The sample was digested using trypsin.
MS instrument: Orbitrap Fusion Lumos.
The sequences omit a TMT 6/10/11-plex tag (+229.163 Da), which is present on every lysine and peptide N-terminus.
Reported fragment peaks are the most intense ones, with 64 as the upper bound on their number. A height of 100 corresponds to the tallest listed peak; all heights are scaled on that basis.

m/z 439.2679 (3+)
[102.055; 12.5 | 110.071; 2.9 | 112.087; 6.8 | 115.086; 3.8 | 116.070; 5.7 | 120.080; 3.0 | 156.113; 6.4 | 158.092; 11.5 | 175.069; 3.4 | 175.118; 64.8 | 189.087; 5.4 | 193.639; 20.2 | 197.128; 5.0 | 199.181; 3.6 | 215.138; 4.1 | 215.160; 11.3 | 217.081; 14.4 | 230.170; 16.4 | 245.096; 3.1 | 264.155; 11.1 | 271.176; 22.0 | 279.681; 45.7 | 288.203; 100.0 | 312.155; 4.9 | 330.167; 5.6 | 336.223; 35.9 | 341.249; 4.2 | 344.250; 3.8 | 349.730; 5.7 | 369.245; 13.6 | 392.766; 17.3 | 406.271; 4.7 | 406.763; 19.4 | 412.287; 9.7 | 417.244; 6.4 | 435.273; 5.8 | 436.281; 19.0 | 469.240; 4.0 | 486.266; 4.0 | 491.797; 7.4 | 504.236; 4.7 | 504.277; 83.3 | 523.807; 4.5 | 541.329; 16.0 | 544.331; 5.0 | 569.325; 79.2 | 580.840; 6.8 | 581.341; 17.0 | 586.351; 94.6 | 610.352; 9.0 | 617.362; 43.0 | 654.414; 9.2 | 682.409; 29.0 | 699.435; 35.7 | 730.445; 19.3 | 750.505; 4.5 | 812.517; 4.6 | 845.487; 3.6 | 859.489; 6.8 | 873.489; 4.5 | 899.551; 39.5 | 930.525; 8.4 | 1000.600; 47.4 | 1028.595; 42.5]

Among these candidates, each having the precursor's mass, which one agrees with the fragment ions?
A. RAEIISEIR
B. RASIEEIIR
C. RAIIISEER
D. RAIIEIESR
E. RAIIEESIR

It is A, RAEIISEIR.

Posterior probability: 99%
Assignments: 175.118 -> y_1; 288.203 -> y_2; 417.244 -> y_3; 504.277 -> y_4; 617.362 -> y_5; 730.445 -> y_6; 859.489 -> y_7; 930.525 -> y_8; 193.639 -> b_1²⁺; 586.351 -> b_3; 699.435 -> b_4; 812.517 -> b_5; 406.763 -> b_5²⁺; 899.551 -> b_6; 1028.595 -> b_7; 158.092 -> y_1-NH3; 271.176 -> y_2-NH3; 486.266 -> y_4-H2O; 569.325 -> b_3-NH3; 682.409 -> b_4-NH3; 1000.600 -> a_7; 189.087 -> internal-SE-CO; 217.081 -> internal-SE; 312.155 -> internal-ISE-H2O; 330.167 -> internal-ISE; 102.055 -> immonium E; 112.087 -> immonium R-NH3; 230.170 -> intact tag